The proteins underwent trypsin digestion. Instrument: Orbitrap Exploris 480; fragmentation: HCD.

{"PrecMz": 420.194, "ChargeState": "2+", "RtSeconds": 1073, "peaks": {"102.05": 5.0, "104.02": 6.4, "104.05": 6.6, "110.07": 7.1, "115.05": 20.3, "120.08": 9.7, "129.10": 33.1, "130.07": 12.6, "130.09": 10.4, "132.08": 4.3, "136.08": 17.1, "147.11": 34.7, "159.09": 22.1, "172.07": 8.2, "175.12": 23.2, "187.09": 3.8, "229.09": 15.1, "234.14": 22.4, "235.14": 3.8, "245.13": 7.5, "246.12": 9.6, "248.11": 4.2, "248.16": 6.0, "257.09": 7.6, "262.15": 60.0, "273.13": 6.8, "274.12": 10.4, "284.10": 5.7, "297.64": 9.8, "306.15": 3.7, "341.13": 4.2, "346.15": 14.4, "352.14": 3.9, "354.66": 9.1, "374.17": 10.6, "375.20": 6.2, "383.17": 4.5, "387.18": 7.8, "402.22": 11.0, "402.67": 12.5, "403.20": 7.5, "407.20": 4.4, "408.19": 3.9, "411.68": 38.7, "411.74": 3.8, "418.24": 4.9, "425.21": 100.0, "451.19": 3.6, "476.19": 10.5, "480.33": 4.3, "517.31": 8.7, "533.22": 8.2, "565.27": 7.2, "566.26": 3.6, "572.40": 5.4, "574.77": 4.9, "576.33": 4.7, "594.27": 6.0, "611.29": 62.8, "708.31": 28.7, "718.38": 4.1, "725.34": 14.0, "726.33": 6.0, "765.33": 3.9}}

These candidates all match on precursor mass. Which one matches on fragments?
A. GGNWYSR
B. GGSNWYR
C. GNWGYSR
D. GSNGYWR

Candidate A. Compare the matched b and y ions: 8 for A, 3 for B, 4 for C and 1 for D.

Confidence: secure
Peaks accounted for:
115.05,b2+
136.08,immonium Y
159.09,immonium W
172.07,GN internal
175.12,y1+
229.09,b3+
245.13,y2-NH3+
262.15,y2+
297.64,y4-NH3++
306.15,y4++
354.66,y5-NH3++
383.17,y6-NH3++
407.20,y3-H2O+
408.19,y3-NH3+
411.68,precursor-NH3++
425.21,y3+
594.27,y4-NH3+
611.29,y4+
708.31,y5-NH3+
725.34,y5+
765.33,y6-NH3+